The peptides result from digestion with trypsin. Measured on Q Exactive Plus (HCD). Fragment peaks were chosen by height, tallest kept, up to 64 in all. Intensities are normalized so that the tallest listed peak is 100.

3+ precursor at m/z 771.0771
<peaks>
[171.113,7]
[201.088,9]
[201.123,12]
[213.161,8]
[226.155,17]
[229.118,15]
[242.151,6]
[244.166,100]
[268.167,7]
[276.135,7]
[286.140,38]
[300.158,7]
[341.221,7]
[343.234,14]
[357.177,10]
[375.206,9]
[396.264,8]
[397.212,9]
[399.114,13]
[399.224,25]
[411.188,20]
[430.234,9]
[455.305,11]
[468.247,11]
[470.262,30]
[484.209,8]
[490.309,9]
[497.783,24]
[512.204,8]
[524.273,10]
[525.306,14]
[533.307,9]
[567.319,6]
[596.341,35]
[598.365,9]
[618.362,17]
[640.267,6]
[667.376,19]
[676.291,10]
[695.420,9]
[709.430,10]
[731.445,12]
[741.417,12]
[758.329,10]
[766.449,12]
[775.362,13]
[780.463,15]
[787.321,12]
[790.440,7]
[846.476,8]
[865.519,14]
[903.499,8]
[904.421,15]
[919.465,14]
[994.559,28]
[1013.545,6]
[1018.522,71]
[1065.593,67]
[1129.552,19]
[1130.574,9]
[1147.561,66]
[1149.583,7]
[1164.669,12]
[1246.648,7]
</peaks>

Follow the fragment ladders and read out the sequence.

A neutral mass of 2310.209 Da follows from the precursor at m/z 771.0771 with charge 3+.

Here is the y series, read from the C-terminus and starting from water plus a proton (19.018):
y2 244.166: +225.148 = a gap, perhaps K + P
y3 343.234: +99.068 = V
y4 490.309: +147.075 = F
y5 618.362: +128.053 = Q
y6 731.445: +113.083 = L/I
y7 846.476: +115.031 = D
y8 903.499: +57.023 = G
y9 1018.522: +115.023 = maybe D
y10 1147.561: +129.039 = E
y11 1246.648: +99.087 = V
Subtracting the last y ion from MH+: 1064.57 = an open gap

Series: b; read from: N-terminus; start: a proton (1.007):
b 286.140: +285.133 = a gap, perhaps E + R, or V + W
b 399.224: +113.084 = L/I
b 470.262: +71.038 = A
b 598.365: +128.103 = K
b 695.420: +97.055 = P
b 766.449: +71.029 = A
b 865.519: +99.070 = V
b 994.559: +129.040 = E
b 1065.593: +71.034 = A
b 1164.669: +99.076 = V

The steps fix [285.133]LAKPAVEAVE[115.023]GDLQFV[225.148], where a mass stands for residues that they leave open. Each L may be isoleucine.

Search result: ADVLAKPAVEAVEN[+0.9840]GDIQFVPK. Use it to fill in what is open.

Gap 285.133 -> ADV (285.132)
Gap 115.023 -> N[+0.9840] (115.027)
Gap 225.148 -> PK (225.148)
Its calculated mass is 2310.211 Da, and the precursor gives 2310.209.

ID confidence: confident, 99%
Peak annotations:
244.166 y2
343.234 y3
490.309 y4
618.362 y5
731.445 y6
846.476 y7
903.499 y8
1018.522 y9
1147.561 y10
1246.648 y11
1013.545 y19++
286.140 b3
399.224 b4
470.262 b5
598.365 b6
695.420 b7
766.449 b8
865.519 b9
994.559 b10
497.783 b10++
1065.593 b11
533.307 b11++
1164.669 b12
226.155 y2-H2O
1129.552 y10-H2O
171.113 AV internal
201.088 EA internal
201.123 VE-CO internal
213.161 VL internal
229.118 VE internal
242.151 IQ internal
268.167 PAV internal
276.135 QF internal
300.158 AVE internal
357.177 DIQ internal
375.206 QFV internal
396.264 KPAV internal
397.212 PAVE internal
468.247 PAVEA internal
567.319 PAVEAV internal